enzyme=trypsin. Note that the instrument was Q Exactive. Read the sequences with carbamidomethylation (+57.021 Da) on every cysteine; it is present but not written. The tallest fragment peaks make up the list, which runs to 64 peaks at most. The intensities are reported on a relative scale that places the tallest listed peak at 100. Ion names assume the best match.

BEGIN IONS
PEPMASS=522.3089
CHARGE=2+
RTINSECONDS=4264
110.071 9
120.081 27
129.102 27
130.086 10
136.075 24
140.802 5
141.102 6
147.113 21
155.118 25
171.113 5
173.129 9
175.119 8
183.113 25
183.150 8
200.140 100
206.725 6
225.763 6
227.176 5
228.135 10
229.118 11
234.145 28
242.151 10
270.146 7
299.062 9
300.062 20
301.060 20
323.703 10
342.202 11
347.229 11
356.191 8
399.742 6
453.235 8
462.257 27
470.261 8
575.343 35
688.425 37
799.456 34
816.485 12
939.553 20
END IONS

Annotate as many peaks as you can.
147.113,y(1)
234.145,y(2)
347.229,y(3)
462.257,y(4)
575.343,y(5)
688.425,y(6)
816.485,y(7)
228.135,b(2)
356.191,b(3)
129.102,y(1)-H2O
130.086,y(1)-NH3
799.456,y(7)-NH3
399.742,y(7)-H2O²⁺
200.140,a(2)
227.176,int IL
229.118,int LD
242.151,int LQ
342.202,int ILD
470.261,int QILD

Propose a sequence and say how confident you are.
NLQILDLSK (0.99)

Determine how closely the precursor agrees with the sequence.
The error is +0.9 ppm relative to the theoretical m/z of 522.3084.

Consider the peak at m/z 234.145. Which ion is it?
Assignment for m/z 234.145: y(2), i.e. the last 2 residues (SK), charge 1+.

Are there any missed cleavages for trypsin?
No, none.

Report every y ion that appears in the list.
y1, y2, y3, y4, y5, y6 and y7.